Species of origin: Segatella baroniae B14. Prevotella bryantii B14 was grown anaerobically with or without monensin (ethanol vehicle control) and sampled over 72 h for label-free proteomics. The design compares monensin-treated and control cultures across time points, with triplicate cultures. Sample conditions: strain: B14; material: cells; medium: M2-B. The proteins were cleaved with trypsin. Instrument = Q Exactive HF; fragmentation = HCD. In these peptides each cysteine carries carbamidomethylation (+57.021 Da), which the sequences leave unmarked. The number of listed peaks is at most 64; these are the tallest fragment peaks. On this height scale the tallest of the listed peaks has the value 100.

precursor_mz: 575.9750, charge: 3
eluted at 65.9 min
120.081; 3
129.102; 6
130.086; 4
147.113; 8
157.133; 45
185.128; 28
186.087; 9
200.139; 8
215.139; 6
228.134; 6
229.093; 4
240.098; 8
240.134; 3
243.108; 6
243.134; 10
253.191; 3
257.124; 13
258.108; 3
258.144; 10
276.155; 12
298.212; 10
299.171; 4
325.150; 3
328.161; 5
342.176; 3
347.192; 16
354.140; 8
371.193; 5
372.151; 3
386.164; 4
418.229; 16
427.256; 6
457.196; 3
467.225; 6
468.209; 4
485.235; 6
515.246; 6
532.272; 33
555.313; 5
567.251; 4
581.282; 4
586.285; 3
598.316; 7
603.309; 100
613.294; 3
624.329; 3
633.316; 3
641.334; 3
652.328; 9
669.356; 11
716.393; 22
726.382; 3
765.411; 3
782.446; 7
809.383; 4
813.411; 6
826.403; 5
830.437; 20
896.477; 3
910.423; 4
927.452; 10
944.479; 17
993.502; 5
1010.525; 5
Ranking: {"ALLEQNLNNLANAAEK": "confident, 99%"}
Elemental formula: C73H124N22O26; Calculated mass: 1724.9057 Da; Precursor mass error: -1.5 ppm; Backbone bonds with an ion: 14 of 15; From protein: Putative tetratricopeptide repeat domain protein (PBR_1916, D8DZ11); Observed mass: 1724.903 Da
Assignments:
y1-H2O: 129.10
y1-NH3: 130.09
y1: 147.11
a2: 157.13
b2: 185.13
int(AN): 186.09
int(NL-CO): 200.14
int(LE-CO): 215.14
int(NL): 228.13
int(NN): 229.09
int(EQ-H2O): 240.10
int(QN): 243.11
int(LE): 243.13
int(ANA): 257.12
int(EQ): 258.11
y2-H2O: 258.14
y2: 276.16
b3: 298.21
int(NLA): 299.17
int(ANAA): 328.16
int(NLN): 342.18
y3: 347.19
int(EQN-H2O): 354.14
int(LEQ): 371.19
int(EQN): 372.15
int(NAAE): 386.16
y4: 418.23
b4: 427.26
int(LEQN): 485.24
y5-NH3: 515.25
y5: 532.27
b5: 555.31
y6-NH3: 586.29
y6: 603.31
y12-H2O^2+: 641.33
b6-NH3: 652.33
b6: 669.36
y7: 716.39
b7-NH3: 765.41
b7: 782.45
y8-NH3: 813.41
y8: 830.44
b8: 896.48
y9-NH3: 927.45
y9: 944.48
b9-NH3: 993.50
b9: 1010.53